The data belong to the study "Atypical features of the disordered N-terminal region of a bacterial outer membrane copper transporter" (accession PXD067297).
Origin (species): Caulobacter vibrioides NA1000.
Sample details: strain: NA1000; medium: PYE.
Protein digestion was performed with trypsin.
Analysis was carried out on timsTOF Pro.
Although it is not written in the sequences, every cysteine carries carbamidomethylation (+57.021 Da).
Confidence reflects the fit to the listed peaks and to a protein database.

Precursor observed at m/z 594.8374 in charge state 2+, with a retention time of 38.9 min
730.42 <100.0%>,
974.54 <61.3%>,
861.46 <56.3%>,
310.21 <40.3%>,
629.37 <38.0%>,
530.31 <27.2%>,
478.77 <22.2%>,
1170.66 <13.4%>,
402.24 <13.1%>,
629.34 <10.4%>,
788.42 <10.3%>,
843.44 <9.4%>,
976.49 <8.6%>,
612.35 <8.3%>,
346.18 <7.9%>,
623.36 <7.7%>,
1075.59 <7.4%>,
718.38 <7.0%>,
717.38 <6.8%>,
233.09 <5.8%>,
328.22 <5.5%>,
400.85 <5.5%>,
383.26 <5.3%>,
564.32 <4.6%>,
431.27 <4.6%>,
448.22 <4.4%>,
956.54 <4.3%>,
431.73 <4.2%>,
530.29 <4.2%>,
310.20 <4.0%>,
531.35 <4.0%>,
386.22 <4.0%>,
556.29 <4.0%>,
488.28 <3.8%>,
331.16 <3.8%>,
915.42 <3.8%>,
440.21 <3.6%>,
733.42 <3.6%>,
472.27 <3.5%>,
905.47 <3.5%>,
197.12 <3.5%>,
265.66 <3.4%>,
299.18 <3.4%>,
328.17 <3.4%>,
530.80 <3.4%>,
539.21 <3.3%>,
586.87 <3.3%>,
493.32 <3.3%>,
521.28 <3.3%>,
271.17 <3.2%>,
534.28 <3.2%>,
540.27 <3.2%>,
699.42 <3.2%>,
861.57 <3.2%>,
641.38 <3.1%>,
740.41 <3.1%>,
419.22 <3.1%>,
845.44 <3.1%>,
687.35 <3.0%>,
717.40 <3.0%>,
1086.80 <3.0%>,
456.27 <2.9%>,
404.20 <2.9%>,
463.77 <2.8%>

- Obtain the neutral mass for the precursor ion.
  1187.660 Da [(m/z − 1.00728) × 2].

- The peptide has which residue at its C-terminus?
  Arginine [R].

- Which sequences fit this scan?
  {"LTLMTVQNLR": "very high, 99%"}

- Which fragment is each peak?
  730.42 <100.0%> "y6",
974.54 <61.3%> "y8",
861.46 <56.3%> "y7",
310.21 <40.3%> "b3-H2O",
629.37 <38.0%> "y5",
530.31 <27.2%> "y4",
478.77 <22.2%> "y8-H2O^2",
1170.66 <13.4%> "unassigned",
402.24 <13.1%> "y3",
629.34 <10.4%> "unassigned",
788.42 <10.3%> "unassigned",
843.44 <9.4%> "y7-H2O",
976.49 <8.6%> "unassigned",
612.35 <8.3%> "y5-NH3",
346.18 <7.9%> "internal-TLM",
623.36 <7.7%> "unassigned",
1075.59 <7.4%> "y9",
718.38 <7.0%> "unassigned",
717.38 <6.8%> "unassigned",
233.09 <5.8%> "unassigned",
328.22 <5.5%> "b3",
400.85 <5.5%> "unassigned",
383.26 <5.3%> "unassigned",
564.32 <4.6%> "unassigned",
431.27 <4.6%> "unassigned",
448.22 <4.4%> "unassigned",
956.54 <4.3%> "y8-H2O",
431.73 <4.2%> "unassigned",
530.29 <4.2%> "unassigned",
310.20 <4.0%> "unassigned",
531.35 <4.0%> "unassigned",
386.22 <4.0%> "unassigned",
556.29 <4.0%> "unassigned",
488.28 <3.8%> "unassigned",
331.16 <3.8%> "unassigned",
915.42 <3.8%> "unassigned",
440.21 <3.6%> "unassigned",
733.42 <3.6%> "unassigned",
472.27 <3.5%> "unassigned",
905.47 <3.5%> "unassigned",
197.12 <3.5%> "unassigned",
265.66 <3.4%> "unassigned",
299.18 <3.4%> "unassigned",
328.17 <3.4%> "internal-TLM-H2O",
530.80 <3.4%> "unassigned",
539.21 <3.3%> "unassigned",
586.87 <3.3%> "unassigned",
493.32 <3.3%> "unassigned",
521.28 <3.3%> "unassigned",
271.17 <3.2%> "y2-NH3",
534.28 <3.2%> "unassigned",
540.27 <3.2%> "unassigned",
699.42 <3.2%> "unassigned",
861.57 <3.2%> "unassigned",
641.38 <3.1%> "b6-H2O",
740.41 <3.1%> "unassigned",
419.22 <3.1%> "unassigned",
845.44 <3.1%> "unassigned",
687.35 <3.0%> "unassigned",
717.40 <3.0%> "unassigned",
1086.80 <3.0%> "unassigned",
456.27 <2.9%> "unassigned",
404.20 <2.9%> "unassigned",
463.77 <2.8%> "unassigned"